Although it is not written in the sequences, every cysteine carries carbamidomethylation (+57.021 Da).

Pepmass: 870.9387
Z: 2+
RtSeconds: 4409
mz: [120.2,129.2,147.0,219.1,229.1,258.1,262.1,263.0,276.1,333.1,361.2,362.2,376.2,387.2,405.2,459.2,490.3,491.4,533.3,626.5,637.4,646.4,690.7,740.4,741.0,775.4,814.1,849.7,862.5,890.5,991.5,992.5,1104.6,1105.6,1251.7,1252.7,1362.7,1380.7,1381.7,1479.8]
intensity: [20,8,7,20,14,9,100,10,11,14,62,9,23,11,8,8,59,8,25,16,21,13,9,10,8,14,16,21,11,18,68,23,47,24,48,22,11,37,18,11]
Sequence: (carb)-AFVEFLTDEIKEEK
Estimated probability: 0.90
Modified residues: carbamylation on the N-terminus; Matched intensity: 87%; Bonds covered: 13 of 13; Protein: Complement component 1 Q subcomponent-binding protein, mitochondrial (C1qbp, O35658); Neutral mass: 1739.863 Da; Order not shown by the fragments: none
Ions assigned:
mz,ion
147.0,y(1)
276.1,y(2)
405.2,y(3)
533.3,y(4)
646.4,y(5)
775.4,y(6)
890.5,y(7)
991.5,y(8)
1104.6,y(9)
1251.7,y(10)
626.5,y(10)^2
1380.7,y(11)
690.7,y(11)^2
1479.8,y(12)
740.4,y(12)^2
814.1,y(13)^2
262.1,b(2)
361.2,b(3)
490.3,b(4)
637.4,b(5)
129.2,y(1)-H2O
258.1,y(2)-H2O
387.2,y(3)-H2O
1362.7,y(11)-H2O
333.1,a(3)
120.2,Imm-F
362.2,b(3)+i
491.4,b(4)+i
992.5,y(8)+i
1105.6,y(9)+i
1252.7,y(10)+i
1381.7,y(11)+i

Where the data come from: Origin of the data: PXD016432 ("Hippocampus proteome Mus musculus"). The origin of the sample is Mus musculus. Protein cleavage by trypsin. MS instrument: Orbitrap Fusion ETD | fragmentation: HCD. Expect fragment mass errors of up to 0.5 m/z.